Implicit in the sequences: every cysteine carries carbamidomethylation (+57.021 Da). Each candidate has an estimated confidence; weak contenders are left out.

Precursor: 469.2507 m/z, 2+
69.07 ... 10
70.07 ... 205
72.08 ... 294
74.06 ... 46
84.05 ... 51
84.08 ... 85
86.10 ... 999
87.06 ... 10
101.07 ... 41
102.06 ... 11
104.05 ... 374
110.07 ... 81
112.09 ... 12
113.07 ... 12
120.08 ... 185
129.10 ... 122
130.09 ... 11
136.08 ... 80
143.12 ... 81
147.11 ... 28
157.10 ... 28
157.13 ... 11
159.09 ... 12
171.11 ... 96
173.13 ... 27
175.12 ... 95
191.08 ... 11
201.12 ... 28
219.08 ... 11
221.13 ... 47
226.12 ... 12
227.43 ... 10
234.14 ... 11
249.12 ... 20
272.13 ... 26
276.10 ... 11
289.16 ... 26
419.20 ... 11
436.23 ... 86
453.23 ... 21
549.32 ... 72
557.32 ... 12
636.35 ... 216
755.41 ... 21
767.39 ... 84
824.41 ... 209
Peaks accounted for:
y1 +R 175.12
y2 +N 289.16
y3 +F 436.23
y4 +L 549.32
y5 +S 636.35
y6 +M 767.39
y7 +G 824.41
b2 +LG 171.11
y2-NH3 272.13
y3-NH3 419.20
a2 143.12
internal SL-CO 173.13
internal MS-CO 191.08
internal SL 201.12
internal MS 219.08
internal GMS 276.10
immonium L/I 86.10
immonium N 87.06
immonium M 104.05
immonium R-NH3 112.09
immonium F 120.08
Assignment: LGMSLFNR 99%
PTMs: none | Formula: C41H68N12O11S | Theoretical neutral mass: 936.4851 Da | Precursor mass error: +1.8 ppm | Share of listed intensity explained: 68% | Backbone bonds with an ion: 7 of 7 | Organism: Myxococcus xanthus | Measured neutral mass: 936.487 Da

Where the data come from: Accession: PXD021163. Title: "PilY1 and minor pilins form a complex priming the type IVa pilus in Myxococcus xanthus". Biological source: Myxococcus xanthus DK 1622. Sample details: strain: DK1622 derivative. Digested with trypsin. Instrument for these spectra: Q Exactive.